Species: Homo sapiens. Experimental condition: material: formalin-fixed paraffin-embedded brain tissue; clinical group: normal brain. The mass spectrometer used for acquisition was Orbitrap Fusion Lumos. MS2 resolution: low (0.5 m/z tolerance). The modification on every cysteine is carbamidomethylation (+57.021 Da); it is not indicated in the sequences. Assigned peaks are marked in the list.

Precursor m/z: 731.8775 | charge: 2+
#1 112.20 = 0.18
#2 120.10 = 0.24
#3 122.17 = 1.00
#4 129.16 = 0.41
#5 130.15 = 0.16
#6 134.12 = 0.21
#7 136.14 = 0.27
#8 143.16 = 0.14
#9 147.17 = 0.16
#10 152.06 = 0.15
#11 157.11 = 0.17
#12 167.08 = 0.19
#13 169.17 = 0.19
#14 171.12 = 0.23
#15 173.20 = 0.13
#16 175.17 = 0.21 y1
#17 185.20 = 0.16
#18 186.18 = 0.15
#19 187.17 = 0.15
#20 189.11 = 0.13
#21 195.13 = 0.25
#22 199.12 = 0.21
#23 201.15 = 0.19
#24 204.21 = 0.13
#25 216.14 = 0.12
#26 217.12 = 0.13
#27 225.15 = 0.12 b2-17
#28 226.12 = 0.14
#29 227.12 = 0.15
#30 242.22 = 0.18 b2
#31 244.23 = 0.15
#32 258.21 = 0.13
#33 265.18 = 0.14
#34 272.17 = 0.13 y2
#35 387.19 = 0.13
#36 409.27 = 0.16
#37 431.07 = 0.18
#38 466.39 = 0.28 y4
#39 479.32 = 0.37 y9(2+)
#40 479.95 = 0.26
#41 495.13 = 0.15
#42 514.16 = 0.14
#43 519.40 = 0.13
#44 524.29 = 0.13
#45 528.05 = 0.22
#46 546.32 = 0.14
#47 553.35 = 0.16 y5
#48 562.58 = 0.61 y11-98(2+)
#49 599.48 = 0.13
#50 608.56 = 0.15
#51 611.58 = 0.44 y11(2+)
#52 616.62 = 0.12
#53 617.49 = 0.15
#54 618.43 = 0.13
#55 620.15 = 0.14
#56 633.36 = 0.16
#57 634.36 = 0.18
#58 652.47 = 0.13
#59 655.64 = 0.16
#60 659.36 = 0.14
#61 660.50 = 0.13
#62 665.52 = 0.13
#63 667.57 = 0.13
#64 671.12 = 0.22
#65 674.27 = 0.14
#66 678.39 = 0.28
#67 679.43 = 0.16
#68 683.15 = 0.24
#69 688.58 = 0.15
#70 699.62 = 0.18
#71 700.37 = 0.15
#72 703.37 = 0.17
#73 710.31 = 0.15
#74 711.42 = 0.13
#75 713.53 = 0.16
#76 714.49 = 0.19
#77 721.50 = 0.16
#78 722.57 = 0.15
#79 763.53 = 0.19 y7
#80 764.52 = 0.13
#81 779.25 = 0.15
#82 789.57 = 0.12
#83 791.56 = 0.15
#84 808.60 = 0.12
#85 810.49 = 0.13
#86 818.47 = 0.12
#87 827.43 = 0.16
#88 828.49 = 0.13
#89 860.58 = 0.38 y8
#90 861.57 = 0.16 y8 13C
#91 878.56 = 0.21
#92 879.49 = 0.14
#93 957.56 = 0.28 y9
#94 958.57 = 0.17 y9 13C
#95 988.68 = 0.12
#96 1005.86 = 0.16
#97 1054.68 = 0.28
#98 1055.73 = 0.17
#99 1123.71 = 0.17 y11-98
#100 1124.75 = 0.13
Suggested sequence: LQPS[Phospho]PPPLSPPPR [99%]
PTMs: phosphorylation on S4
Chemical formula: C64H104N17O20P
Calculated mass: 1461.7381 Da
Precursor mass error: +1.6 ppm
Bonds covered: 8 of 12
Protein: Voltage-gated potassium channel KCNC2 (KCNC2, Q96PR1)
Protein positions: 54-66
Taxon: Homo sapiens
Precursor neutral mass: 1461.740 Da